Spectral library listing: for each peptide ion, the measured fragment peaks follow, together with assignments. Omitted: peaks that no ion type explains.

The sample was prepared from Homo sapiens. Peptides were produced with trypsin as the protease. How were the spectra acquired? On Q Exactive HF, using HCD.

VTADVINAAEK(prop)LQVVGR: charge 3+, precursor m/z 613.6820
173.129=0.269 <a2>
175.120=0.467 <y1>
183.114=0.168 <b2-H2O>
201.124=0.300 <b2>
228.135=0.126 <int(IN)>
232.141=0.507 <y2>
242.152=0.139 <int(LQ)>
256.166=0.136 <int(VVG)>
286.141=0.139 <int(ADV)>
288.120=0.168 <int(TAD)>
298.214=0.132 <int(K(prop)L)>
331.210=0.488 <y3>
385.208=0.126 <int(AEK(prop))>
387.189=0.279 <b4>
430.278=0.492 <y4>
486.259=0.242 <b5>
558.339=1.000 <y5>
599.344=0.127 <b6>
671.424=0.825 <y6>
784.414=0.151 <b8>
855.554=0.390 <y7>
1055.635=0.285 <y9>
1126.666=0.173 <y10>
1240.706=0.172 <y11>
Confidence: 90%

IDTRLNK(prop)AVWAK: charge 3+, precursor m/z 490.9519
129.103=0.262 <y1-H2O>
130.087=0.242 <y1-NH3>
147.113=0.367 <y1>
159.092=0.516 <W immonium>
200.140=0.084 <y2-H2O>
201.124=0.202 <a2>
218.150=0.392 <y2>
229.119=0.146 <b2>
404.230=0.436 <y3>
428.239=0.114 <y7-NH3++>
503.298=0.203 <y4>
574.337=0.159 <y5>
613.361=0.075 <y10-NH3++>
621.870=0.896 <y10++>
670.383=0.082 <y11-H2O++>
670.875=0.133 <y11-NH3++>
679.384=1.000 <y11++>
713.397=0.084 <b6>
855.471=0.200 <y7-NH3>
968.556=0.062 <b8>
Confidence: 90%

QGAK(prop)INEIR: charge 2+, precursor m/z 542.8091
84.045=0.079 <E-H2O immonium>
86.097=0.077 <L/I immonium>
101.072=0.095 <a1>
158.093=0.058 <a2>
168.077=0.071 <b2-H2O>
175.119=0.263 <y1>
186.088=0.058 <b2>
240.098=0.072 <b3-NH3>
256.167=0.049 <int(AK(prop))>
257.125=0.158 <b3>
288.203=0.375 <y2>
313.187=0.089 <int(GAK(prop))>
414.750=0.065 <y6++>
417.246=0.077 <y3>
423.237=0.040 <b4-H2O>
424.219=0.303 <b4-NH3>
514.265=0.053 <y4-NH3>
531.290=0.596 <y4>
533.805=1.000 <precursor-H2O++>
644.373=0.615 <y5>
779.404=0.097 <b7-H2O>
828.497=0.138 <y6>
899.529=0.109 <y7>
956.557=0.077 <y8>
Confidence: 90%

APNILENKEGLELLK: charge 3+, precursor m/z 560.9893
129.102=1.000 <y1-H2O>
130.087=0.537 <y1-NH3>
141.102=0.751 <a2>
147.113=0.666 <y1>
169.097=0.414 <b2>
260.198=0.543 <y2>
283.141=0.305 <b3>
325.188=0.642 <int(PNI)>
522.311=0.386 <y9++>
537.309=0.677 <y14+++>
586.833=0.359 <y10++>
643.370=0.840 <y11++>
672.433=0.849 <y6>
699.914=0.538 <y12++>
748.426=0.418 <y13-NH3++>
756.943=0.915 <y13++>
801.470=0.825 <y7>
805.463=0.300 <y14++>
929.568=0.328 <y8>
1043.618=0.377 <y9>
1172.652=0.329 <y10>
1285.730=0.340 <y11>
Confidence: 99%